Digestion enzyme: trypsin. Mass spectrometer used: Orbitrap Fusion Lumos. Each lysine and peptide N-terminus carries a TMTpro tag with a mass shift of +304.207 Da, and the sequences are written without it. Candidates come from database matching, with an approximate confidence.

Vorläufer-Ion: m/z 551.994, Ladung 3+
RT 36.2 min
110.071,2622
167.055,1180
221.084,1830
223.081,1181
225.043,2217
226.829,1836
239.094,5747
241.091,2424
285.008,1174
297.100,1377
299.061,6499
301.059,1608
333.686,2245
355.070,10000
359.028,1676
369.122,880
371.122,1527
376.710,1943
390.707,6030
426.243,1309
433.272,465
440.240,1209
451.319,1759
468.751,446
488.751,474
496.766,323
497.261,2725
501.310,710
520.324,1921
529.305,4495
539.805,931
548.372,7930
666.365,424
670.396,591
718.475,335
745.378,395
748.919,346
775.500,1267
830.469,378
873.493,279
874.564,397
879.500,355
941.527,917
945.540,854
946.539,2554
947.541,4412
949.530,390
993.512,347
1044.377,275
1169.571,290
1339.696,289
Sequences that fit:
1. SHHNVGGLPK 0.99
Chemical formula: C61[13C]14H122N18[15N]4O19 | Monoisotopic mass: 1652.9608 Da | Matched intensity: 36% | Cleavages seen: 8 of 9 | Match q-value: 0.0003
Annotated peaks:
mz,ion
110.071,Imm-H
333.686,b3++
390.707,b4++
440.240,b5++
451.319,y1
468.751,b6++
488.751,b7-NH3++
497.261,b7++
501.310,a2
529.305,b2
548.372,y2
666.365,b3
718.475,y4
775.500,y5
874.564,y6
993.512,b7